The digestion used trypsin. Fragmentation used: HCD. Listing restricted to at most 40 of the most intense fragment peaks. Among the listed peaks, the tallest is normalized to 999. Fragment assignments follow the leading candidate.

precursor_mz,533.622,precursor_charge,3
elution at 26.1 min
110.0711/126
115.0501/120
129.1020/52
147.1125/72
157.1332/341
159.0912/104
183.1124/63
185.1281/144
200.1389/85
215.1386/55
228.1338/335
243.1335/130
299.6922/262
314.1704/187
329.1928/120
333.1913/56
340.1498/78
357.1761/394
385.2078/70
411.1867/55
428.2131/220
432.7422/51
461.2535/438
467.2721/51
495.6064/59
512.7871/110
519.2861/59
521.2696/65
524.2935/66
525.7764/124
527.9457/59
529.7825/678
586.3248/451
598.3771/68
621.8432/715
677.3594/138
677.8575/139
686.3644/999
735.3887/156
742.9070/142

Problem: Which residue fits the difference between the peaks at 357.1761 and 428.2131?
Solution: Difference 71.0370, in line with alanine (A) (residue mass 71.0371).

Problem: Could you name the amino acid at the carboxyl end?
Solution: It is arginine (R).

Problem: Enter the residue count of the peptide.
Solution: 14 residues in total.

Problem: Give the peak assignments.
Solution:
| m/z | ion |
|---|---|
| 686.3644 | y12 2+ |
| 621.8432 | y11 2+ |
| 529.7825 | y9 2+ |
| 586.3248 | y10 2+ |
| 461.2535 | y8 2+ |
| 357.1761 | b3 |
| 157.1332 | int. AL-CO |
| 228.1338 | b2 |
| 299.6922 | y5 2+ |
| 428.2131 | b4 |
| 314.1704 | int. IEA |
| 185.1281 | int. AL |
| 742.9070 | y13 2+ |
| 677.8575 | y12-NH3 2+ |
| 677.3594 | y12-H2O 2+ |
| 243.1335 | int. IE |
| 110.0711 | H immonium |
| 329.1928 | y3 |
| 115.0501 | b1 |
| 200.1389 | a2 |
| 598.3771 | y5 |
| 521.2696 | y9-NH3 2+ |
| 495.6064 | y13 3+ |
| 527.9457 | precursor-NH3 3+ |
| 215.1386 | int. IE-CO |
| 432.7422 | y7 2+ |

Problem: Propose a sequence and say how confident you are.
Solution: [Carbamyl]-AIEALHGHELRPGR (prob. 0.99)